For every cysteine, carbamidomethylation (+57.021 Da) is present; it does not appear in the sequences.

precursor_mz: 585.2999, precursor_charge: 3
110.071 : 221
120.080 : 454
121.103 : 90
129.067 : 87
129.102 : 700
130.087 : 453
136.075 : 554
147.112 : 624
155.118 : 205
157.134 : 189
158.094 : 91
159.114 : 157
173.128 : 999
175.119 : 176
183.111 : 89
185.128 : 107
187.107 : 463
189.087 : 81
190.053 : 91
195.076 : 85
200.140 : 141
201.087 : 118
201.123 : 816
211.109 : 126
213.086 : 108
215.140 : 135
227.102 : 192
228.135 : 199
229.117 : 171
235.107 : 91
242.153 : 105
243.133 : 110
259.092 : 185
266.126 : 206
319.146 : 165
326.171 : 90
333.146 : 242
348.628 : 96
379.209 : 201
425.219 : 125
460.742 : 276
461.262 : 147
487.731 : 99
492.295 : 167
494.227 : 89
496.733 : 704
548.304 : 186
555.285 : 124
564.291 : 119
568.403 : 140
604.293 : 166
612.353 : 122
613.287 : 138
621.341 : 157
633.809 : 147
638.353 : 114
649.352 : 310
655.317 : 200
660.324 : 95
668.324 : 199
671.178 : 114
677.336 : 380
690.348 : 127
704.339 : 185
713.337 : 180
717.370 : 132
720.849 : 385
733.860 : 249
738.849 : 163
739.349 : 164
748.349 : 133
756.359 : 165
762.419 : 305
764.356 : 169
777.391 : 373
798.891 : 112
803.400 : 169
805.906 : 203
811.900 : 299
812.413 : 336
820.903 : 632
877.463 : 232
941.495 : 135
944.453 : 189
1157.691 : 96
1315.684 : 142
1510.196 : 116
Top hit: LSLSPEVLDLTSNSLK with a calcium ion in place of two protons (+37.947 Da); the site is not settled, probability 90%
Taxon: Homo sapiens
Neutral mass: 1752.878 Da
Ion assignments:
y1+	147.112
y5+	548.304
y6+	649.352
y8+	877.463
y12++	677.336
y13++	720.849
y14++	777.391
y15++	820.903
b2+	201.123
b7+	764.356
y1-H2O+	129.102
y1-NH3+	130.087
y12-H2O++	668.324
y15-H2O++	811.900
b2-H2O+	183.111
a2+	173.128

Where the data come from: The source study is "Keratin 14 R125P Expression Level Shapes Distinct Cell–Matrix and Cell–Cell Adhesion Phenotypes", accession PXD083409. The sample under study is from Homo sapiens. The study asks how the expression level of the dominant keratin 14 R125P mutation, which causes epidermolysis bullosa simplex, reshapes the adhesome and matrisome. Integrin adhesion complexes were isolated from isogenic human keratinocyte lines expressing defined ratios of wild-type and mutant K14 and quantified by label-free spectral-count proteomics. Sample details: material: integrin adhesion complexes from keratinocytes; time: 72 h culture; extract: DTBP-crosslinked integrin adhesion complex isolation, in-gel trypsin digestion. Peptides were produced with trypsin as the protease. The spectra were recorded on Q Exactive HF.